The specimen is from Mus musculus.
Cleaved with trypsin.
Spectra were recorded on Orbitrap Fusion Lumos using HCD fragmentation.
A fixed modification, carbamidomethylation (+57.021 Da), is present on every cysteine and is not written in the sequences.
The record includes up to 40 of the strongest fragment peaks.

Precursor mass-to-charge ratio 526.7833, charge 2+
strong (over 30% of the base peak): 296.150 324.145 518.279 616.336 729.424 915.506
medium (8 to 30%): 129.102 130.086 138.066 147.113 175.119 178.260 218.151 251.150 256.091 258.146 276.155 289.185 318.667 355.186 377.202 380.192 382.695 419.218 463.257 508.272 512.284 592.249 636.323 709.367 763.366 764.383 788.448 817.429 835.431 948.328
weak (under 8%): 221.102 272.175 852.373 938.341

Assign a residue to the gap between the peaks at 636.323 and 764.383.
The residue mass of glutamine (Q) is 128.059, which matches the gap of 128.060.

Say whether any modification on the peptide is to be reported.
Negative.

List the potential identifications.
HWLAQQAAK 99%

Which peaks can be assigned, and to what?
129.102 y1-H2O, 130.086 y1-NH3, 147.113 y1, 218.151 y2, 289.185 y3, 296.150 a2, 318.667 b5^2, 324.145 b2, 382.695 b6^2, 419.218 b3-H2O, 508.272 b4, 518.279 prec-NH3^2, 616.336 y6, 636.323 b5, 729.424 y7, 764.383 b6, 835.431 b7, 915.506 y8

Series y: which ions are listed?
y1, y2, y3, y6, y7 and y8.

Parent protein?
Large ribosomal subunit protein bL9m (Mrpl9, Q99N94), residues 247 to 255.